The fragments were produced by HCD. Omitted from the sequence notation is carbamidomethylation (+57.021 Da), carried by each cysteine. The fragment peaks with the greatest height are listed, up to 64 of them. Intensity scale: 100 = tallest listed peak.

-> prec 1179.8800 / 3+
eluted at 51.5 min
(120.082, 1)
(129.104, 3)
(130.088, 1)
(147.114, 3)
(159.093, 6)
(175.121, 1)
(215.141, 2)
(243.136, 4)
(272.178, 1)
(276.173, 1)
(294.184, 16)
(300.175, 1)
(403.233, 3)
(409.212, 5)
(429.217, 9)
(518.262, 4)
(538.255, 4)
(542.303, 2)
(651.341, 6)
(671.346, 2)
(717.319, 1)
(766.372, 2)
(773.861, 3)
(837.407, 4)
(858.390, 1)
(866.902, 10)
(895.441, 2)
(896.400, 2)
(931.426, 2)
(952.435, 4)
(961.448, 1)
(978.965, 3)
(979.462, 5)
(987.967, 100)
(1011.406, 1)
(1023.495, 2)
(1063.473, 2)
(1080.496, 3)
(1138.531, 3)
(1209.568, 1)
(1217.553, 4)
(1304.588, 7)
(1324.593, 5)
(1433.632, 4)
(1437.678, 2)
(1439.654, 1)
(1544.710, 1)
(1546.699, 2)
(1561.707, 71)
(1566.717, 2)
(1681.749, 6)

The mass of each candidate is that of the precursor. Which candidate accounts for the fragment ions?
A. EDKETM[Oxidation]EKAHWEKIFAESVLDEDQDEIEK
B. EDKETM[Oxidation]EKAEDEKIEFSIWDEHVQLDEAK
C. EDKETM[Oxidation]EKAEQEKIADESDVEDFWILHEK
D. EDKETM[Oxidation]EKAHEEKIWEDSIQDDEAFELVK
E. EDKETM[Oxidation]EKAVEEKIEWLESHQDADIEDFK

E: EDKETM[Oxidation]EKAVEEKIEWLESHQDADIEDFK. A count of matched b and y ions gives 2 for A, 1 for B, 1 for C, 1 for D and 17 for E.

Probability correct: 90%
Fragment ions: y16^2 at 987.97, y2 at 294.18, y14^2 at 866.90, int(IEW) at 429.22, y11 at 1304.59, y5 at 651.34, immonium W at 159.09, y16-17^2 at 979.46, y3 at 409.21, y4 at 538.26, int(IE) at 243.14, y12 at 1433.63, y8 at 952.44, y10 at 1217.55, y7 at 837.41, y9 at 1080.50, y1 at 147.11, y1-18 at 129.10, y13^2 at 773.86, y16-18^2 at 978.97, y6 at 766.37, y15^2 at 931.43, int(IEWL) at 542.30, y9-17 at 1063.47, int(IE-28) at 215.14, y1-17 at 130.09, y12^2 at 717.32, immonium F at 120.08, y14-17^2 at 858.39, int(WL-28) at 272.18, y2-18 at 276.17, int(WL) at 300.18